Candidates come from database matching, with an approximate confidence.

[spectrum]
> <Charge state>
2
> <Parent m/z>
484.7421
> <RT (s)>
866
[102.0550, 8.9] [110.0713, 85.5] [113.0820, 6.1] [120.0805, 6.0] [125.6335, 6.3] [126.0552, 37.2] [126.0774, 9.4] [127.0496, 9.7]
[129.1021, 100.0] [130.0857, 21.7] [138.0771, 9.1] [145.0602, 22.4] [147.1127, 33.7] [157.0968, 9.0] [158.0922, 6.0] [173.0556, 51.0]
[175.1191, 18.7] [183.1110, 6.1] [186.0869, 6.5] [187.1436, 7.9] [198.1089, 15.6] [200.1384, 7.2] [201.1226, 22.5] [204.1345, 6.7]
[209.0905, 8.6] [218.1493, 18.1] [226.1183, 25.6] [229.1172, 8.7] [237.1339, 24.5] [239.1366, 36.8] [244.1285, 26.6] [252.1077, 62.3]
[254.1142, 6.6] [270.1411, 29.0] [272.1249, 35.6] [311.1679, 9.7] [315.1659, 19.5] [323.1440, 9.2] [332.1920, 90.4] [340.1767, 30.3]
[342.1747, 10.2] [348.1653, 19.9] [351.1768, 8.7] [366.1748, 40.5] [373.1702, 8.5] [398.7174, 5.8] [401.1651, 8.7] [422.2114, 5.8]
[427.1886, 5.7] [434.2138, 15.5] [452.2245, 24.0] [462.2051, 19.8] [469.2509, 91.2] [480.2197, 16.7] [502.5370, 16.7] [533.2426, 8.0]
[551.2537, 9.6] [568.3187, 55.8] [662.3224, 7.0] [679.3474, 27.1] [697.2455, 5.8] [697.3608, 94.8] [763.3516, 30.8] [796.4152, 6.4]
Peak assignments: 129.1021 y1-H2O; 697.3608 y6; 469.2509 y4; 332.1920 y3; 110.0713 immonium H; 252.1077 int. HN; 568.3187 y5; 173.0556 b2; 366.1748 int. EVH; 272.1249 b3; 147.1127 y1; 340.1767 y6-H2O++; 679.3474 y6-H2O; 244.1285 a3; 237.1339 int. VH; 452.2245 y4-NH3; 201.1226 y2-NH3; 145.0602 a2; 130.0857 y1-NH3; 348.1653 int. EVH-H2O; 315.1659 y3-NH3; 218.1493 y2; 480.2197 int. EVHN; 323.1440 int. HNA; 157.0968 int. GV; 102.0550 immonium E; 351.1768 int. VHN; 229.1172 int. VE; 401.1651 b4; 373.1702 a4; 200.1384 y2-H2O; 254.1142 b3-H2O; 186.0869 int. NA; 158.0922 int. NA-CO; 398.7174 y7++; 422.2114 int. VHNA
Peptide candidates:
* DGVEVHNAK, secure, 99%
Mods: none
Molecular formula: C40H65N13O15
Monoisotopic mass: 967.4723 Da
Error: -2.7 ppm
Matched intensity: 74%
Bond coverage: 7 of 8
Observed mass: 967.470 Da

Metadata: Species in the dataset: Mycobacterium tuberculosis and Homo sapiens. Recorded for this sample: extract: FASP tryptic digest. Digestion of the proteins employed trypsin. The instrument was Q Exactive, and the fragmentation method was HCD.